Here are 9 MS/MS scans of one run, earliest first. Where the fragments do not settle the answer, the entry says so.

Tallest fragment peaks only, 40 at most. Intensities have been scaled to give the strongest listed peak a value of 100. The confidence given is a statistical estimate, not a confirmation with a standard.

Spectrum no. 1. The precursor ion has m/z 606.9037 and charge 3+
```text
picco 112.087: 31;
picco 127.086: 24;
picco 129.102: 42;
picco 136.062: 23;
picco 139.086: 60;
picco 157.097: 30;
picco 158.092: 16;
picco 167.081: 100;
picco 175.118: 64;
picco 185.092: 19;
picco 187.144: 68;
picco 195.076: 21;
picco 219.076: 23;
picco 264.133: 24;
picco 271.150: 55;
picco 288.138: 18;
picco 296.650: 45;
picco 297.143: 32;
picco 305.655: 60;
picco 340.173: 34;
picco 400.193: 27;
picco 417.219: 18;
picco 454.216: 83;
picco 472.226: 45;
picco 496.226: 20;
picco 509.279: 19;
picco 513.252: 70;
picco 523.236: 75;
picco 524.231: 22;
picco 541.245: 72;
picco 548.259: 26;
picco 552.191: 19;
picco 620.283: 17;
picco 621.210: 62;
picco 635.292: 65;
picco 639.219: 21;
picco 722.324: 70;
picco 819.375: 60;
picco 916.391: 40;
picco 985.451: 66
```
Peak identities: 175.118 y1 +R, 417.219 y3 +NQ, 548.259 y4 +M, 635.292 y5 +S, 722.324 y6 +S, 819.375 y7 +P, 271.150 b2 +RN, 552.191 b4 +S[Phospho]N, 639.219 b5 +S, 158.092 y1-NH3, 400.193 y3-NH3, 985.451 y9-H3PO4, 340.173 b3-H3PO4, 454.216 b4-H3PO4, 541.245 b5-H3PO4, 621.210 b5-H2O, 157.097 internal SP-CO, 167.081 internal SP-H2O, 185.092 internal SP, 112.087 immonium R-NH3
ID: RNS[Phospho]NSPPS[Phospho]PSSMNQR (fairly high, 95%)
Error: -1.3 ppm; Share of listed intensity explained: 56%; Order taken from the database: R1-N2, S3-N4, P6-S8, N13-Q14

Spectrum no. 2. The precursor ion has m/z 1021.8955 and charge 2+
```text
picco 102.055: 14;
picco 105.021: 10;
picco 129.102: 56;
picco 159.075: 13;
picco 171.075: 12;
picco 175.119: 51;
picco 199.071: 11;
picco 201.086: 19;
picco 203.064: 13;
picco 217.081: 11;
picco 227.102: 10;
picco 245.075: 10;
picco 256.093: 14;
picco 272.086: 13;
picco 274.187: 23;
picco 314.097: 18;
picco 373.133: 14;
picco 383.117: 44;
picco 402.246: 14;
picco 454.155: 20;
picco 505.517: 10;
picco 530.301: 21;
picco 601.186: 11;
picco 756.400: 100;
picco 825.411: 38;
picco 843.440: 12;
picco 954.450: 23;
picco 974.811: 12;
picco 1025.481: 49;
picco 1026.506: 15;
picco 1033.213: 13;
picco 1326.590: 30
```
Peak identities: 175.119 y1 +R, 274.187 y2 +V, 402.246 y3 +Q, 530.301 y4 +Q, 756.400 y6 +PE, 217.081 b2 +ES, 1326.590 y12-H3PO4, 199.071 b2-H2O, 314.097 b3-H2O, 102.055 a1, 159.075 internal SA, 201.086 internal AE, 203.064 internal SD, 227.102 internal PE, 245.075 internal DE, 373.133 internal AEGD
ID: ESDSAEGDEAES[Phospho]PEQQVR (high, 99%)
Error: +0.7 ppm; Share of listed intensity explained: 51%; Order taken from the database: E1-S2, D3-S12, P13-E14

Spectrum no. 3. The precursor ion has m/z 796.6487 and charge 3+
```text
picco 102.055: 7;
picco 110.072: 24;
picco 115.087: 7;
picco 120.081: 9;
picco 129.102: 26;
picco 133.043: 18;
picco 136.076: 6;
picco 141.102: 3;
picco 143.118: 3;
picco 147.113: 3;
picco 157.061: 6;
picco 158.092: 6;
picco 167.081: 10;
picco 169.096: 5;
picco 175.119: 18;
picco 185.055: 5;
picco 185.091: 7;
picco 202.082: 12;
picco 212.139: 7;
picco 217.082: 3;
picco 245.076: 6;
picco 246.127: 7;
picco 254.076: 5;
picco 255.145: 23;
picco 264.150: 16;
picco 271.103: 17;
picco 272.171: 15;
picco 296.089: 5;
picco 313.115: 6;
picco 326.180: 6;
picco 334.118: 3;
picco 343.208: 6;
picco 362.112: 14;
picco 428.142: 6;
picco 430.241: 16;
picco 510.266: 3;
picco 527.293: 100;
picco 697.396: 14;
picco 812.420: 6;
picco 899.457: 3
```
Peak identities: 175.119 y1 +R, 272.171 y2 +P, 343.208 y3 +A, 430.241 y4 +S, 527.293 y5 +P, 264.150 y5++, 697.396 y7 +GI, 812.420 y8 +D, 899.457 y9 +S, 202.082 b2 +SN, 362.112 b3 +C[Carbamidomethyl], 158.092 y1-NH3, 255.145 y2-NH3, 326.180 y3-NH3, 510.266 y5-NH3, 185.055 b2-NH3, 334.118 a3, 141.102 internal AP-CO, 167.081 internal PS-H2O, 169.096 internal AP, 185.091 internal PS, 217.082 internal TD, 245.076 internal DE, 102.055 immonium E, 133.043 immonium C(cam)
ID: SNC[Carbamidomethyl]LGTDEDSQDS[Phospho]SDGIPSAPR (low, 45%) or SNC[Carbamidomethyl]LGTDEDS[Phospho]QDSSDGIPSAPR (very low, 30%) or SNC[Carbamidomethyl]LGT[Phospho]DEDSQDSSDGIPSAPR (very low, 10%)
Localization is not certain.

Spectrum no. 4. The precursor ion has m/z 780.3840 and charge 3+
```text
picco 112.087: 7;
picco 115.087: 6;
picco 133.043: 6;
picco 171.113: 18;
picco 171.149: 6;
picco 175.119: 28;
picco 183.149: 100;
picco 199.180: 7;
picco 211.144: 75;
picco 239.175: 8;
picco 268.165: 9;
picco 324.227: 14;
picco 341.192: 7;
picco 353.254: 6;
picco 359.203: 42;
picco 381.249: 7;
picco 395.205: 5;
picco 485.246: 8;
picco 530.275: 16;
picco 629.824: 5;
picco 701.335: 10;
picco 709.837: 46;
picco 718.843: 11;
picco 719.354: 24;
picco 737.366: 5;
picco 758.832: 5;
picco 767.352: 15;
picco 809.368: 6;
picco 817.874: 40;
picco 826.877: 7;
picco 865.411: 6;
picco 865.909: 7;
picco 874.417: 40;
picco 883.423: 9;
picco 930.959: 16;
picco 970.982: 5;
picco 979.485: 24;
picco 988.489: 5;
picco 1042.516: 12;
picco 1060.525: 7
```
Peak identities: 175.119 y1 +R, 359.203 y3 +PS, 758.832 y13++, 171.113 b2 +LG, 381.249 b4 +LP, 341.192 y3-H2O, 485.246 y5-H3PO4, 719.354 y7-H3PO4, 530.275 y10-H3PO4++, 629.824 y12-H3PO4++, 709.837 y13-H3PO4++, 767.352 y14-H3PO4++, 817.874 y15-H3PO4++, 874.417 y16-H3PO4++, 930.959 y17-H3PO4++, 979.485 y18-H3PO4++, 353.254 a4, 183.149 internal LP-CO, 211.144 internal LP, 268.165 internal GLP, 324.227 internal LPL, 112.087 immonium R-NH3, 133.043 immonium C(cam)
ID: LGLPLLTDC[Carbamidomethyl]AQPSRPHGS[Phospho]PSR (fairly high, 95%)
Error: +2.1 ppm; Share of listed intensity explained: 82%; Order taken from the database: L1-G2, L3-P4, L5-D8, C9-S18, P19-S20

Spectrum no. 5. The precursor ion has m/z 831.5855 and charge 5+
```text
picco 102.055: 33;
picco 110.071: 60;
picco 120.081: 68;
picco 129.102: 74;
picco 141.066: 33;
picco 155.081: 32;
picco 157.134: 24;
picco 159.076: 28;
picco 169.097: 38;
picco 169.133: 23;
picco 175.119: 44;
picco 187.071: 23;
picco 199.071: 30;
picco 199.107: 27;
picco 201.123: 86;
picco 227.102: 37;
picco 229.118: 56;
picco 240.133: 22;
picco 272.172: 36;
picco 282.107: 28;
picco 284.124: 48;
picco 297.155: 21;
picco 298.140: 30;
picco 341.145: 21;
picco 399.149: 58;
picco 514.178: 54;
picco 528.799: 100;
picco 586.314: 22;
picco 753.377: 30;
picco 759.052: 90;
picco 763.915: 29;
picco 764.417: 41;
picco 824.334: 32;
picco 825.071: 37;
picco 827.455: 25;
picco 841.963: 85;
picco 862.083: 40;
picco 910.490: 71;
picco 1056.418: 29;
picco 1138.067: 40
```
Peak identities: 175.119 y1 +R, 272.172 y2 +P, 528.799 y9++, 586.314 y10++ +D, 763.915 y13++ +ELL, 841.963 y15++ +GV, 910.490 y16++ +H, 1138.067 y20++, 759.052 y20+++, 187.071 b2 +AD, 284.124 b3 +P, 341.145 b4 +G, 159.076 a2, 155.081 internal PG, 199.107 internal EP-CO, 201.123 internal SI, 227.102 internal EP, 229.118 internal DL, 399.149 internal DPGE, 514.178 internal PGEDD, 102.055 immonium E, 110.071 immonium H, 764.417 y13++ isotope
ID: ADPGEDDLGGT[Phospho]VDIVESEPENDHGVELLDQNSSIRVPR (low, 55%) or ADPGEDDLGGTVDIVES[Phospho]EPENDHGVELLDQNSSIRVPR (very low, 35%)
Localization is not certain.

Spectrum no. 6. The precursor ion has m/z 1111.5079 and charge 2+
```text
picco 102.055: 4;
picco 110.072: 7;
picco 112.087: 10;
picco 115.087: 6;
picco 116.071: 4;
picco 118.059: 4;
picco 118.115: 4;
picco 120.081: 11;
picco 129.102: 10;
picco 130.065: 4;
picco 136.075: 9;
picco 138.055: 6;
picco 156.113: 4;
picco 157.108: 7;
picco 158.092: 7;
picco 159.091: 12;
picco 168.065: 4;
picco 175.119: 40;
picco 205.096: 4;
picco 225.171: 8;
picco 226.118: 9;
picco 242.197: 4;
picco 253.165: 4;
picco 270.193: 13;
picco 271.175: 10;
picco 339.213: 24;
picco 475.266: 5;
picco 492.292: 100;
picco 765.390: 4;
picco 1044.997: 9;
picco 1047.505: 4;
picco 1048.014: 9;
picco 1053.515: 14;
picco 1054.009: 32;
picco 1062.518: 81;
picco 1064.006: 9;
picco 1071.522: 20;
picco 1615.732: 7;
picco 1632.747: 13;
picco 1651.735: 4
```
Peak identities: 175.119 y1 +R, 492.292 y4 +GFL, 765.390 y7 +SAD, 270.193 b2 +RL, 157.108 y1-H2O, 158.092 y1-NH3, 271.175 y2-NH3, 475.266 y4-NH3, 253.165 b2-NH3, 339.213 b3-H3PO4, 1632.747 b16-H3PO4, 242.197 a2, 1062.518 prec-H3PO4++, 205.096 internal GF, 112.087 immonium R-NH3, 120.081 immonium F, 159.091 immonium W
ID: RLS[Phospho]GSSLC[Carbamidomethyl]SGSWVSADGFLR (low, 50%) or RLSGSSLC[Carbamidomethyl]S[Phospho]GSWVSADGFLR (very low, 10%) or RLSGSS[Phospho]LC[Carbamidomethyl]SGSWVSADGFLR (very low, 10%) or RLSGSSLC[Carbamidomethyl]SGS[Phospho]WVSADGFLR (very low, 10%)
Localization is not certain.

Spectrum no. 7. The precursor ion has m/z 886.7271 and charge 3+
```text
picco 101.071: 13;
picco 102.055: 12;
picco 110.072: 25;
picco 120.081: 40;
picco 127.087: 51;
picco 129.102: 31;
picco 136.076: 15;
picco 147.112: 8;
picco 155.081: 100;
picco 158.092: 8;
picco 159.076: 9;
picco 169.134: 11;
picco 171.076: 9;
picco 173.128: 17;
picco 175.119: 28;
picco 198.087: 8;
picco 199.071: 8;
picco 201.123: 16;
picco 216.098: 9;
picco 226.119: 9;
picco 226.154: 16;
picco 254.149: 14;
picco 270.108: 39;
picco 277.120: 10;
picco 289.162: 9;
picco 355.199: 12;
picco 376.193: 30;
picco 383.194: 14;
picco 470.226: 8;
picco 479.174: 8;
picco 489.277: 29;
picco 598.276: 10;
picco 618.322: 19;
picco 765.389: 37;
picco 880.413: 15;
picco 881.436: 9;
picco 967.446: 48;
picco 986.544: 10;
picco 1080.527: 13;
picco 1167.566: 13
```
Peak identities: 175.119 y1 +R, 289.162 y2 +N, 376.193 y3 +S, 489.277 y4 +I, 618.322 y5 +E, 765.389 y6 +F, 383.194 y6++, 880.413 y7 +D, 967.446 y8 +S, 1080.527 y9 +L, 1167.566 y10 +S, 155.081 b2 +GP, 254.149 b3 +V, 158.092 y1-NH3, 127.087 a2, 226.154 a3, 173.128 internal SL-CO, 198.087 internal QS-H2O, 201.123 internal SL, 216.098 internal QS, 270.108 internal PGD, 277.120 internal FE, 479.174 internal SDFE, 101.071 immonium Q, 102.055 immonium E, 120.081 immonium F
ID: GPVPGDLS[Phospho]QTSEDQSLSDFEISNR (low, 50%) or GPVPGDLSQTS[Phospho]EDQSLSDFEISNR (very low, 30%) or GPVPGDLSQT[Phospho]SEDQSLSDFEISNR (very low, 15%)
Localization is not certain.

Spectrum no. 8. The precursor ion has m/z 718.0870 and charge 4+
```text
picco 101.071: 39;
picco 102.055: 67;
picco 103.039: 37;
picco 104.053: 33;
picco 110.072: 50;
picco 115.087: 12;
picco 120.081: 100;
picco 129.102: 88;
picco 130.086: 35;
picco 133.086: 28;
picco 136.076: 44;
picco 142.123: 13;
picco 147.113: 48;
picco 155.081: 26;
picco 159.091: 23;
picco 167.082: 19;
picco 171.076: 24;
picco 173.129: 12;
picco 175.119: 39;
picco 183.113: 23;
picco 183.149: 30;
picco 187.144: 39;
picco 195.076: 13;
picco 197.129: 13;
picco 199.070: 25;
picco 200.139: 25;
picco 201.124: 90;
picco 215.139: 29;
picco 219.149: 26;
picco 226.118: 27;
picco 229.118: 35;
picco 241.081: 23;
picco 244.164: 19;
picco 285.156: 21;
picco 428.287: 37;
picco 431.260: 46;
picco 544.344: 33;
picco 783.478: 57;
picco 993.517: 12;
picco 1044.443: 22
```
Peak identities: 147.113 y1 +K, 431.260 y4 +GNL, 544.344 y5 +L, 215.139 b2 +IT, 1044.443 b9, 129.102 y1-H2O, 130.086 y1-NH3, 783.478 y8-H3PO4, 197.129 b2-H2O, 187.144 a2, 285.156 internal QVG, 101.071 immonium Q, 102.055 immonium E, 104.053 immonium M
ID: ITNDAREDEMEENLTQVGS[Phospho]ILGNLK (fairly high, 85%)
Error: -0.8 ppm; Share of listed intensity explained: 41%; Order taken from the database: I1-T2, N3-E9, M10-I20, G22-L24

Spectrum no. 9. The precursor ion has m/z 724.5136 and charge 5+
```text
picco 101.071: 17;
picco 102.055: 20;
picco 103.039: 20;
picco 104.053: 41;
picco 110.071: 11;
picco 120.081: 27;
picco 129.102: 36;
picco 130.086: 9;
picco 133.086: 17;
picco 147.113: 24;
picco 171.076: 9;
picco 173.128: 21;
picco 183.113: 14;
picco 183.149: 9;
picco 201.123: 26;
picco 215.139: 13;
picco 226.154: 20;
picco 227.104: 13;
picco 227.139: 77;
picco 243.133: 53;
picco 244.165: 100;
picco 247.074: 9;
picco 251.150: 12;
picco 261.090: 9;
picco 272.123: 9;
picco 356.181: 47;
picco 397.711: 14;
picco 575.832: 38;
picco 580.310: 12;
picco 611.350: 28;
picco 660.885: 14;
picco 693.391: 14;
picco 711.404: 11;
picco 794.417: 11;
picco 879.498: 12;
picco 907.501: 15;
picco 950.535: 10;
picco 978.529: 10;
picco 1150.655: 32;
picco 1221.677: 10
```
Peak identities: 147.113 y1 +K, 244.165 y2 +P, 1150.655 y10, 575.832 y10++, 611.350 y11++ +A, 660.885 y12++ +V, 711.404 y13++ +T, 227.139 b2 +[Acetyl]-AL, 356.181 b3 +E, 129.102 y1-H2O, 130.086 y1-NH3, 226.154 y2-H2O, 173.128 internal TV-CO, 183.113 internal TV-H2O, 201.123 internal TV, 215.139 internal LE-CO, 243.133 internal LE, 247.074 internal DM, 261.090 internal ME, 272.123 internal VGD, 101.071 immonium Q, 102.055 immonium E, 104.053 immonium M
ID: [Acetyl]-ALEVGDMEDGQLS[Phospho]DSDS[Phospho]DMTVAPSDRPLQLPK (very low, 35%) or [Acetyl]-ALEVGDMEDGQLS[Phospho]DS[Phospho]DSDMTVAPSDRPLQLPK (very low, 30%) or [Acetyl]-ALEVGDMEDGQLSDS[Phospho]DS[Phospho]DMTVAPSDRPLQLPK (very low, 25%)
Localization is not certain.

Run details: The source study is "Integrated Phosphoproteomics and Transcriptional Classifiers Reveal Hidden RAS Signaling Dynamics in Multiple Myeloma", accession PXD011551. Sample from Homo sapiens. Experimental condition: health: multiple myeloma; strain: MM.1S; extract: phosphopeptide enrichment (Fe3+-IMAC). The proteins underwent trypsin digestion. Precursors were fragmented using HCD; instrument: Q Exactive Plus.